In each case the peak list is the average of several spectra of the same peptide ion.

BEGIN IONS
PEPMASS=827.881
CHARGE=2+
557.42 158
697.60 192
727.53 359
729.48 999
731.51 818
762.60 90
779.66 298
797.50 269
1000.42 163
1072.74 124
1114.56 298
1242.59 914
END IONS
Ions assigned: [(797.50, "y7"), (557.42, "y10 2+ +NDS"), (1242.59, "y11 +E")]
Hits:
#1 ELAVENDSTADEPHK: 0.60

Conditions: The sample analysed here came from Zea mays. Fragmentation | HCD. Fragment masses are of low resolution, good to about 0.5 m/z.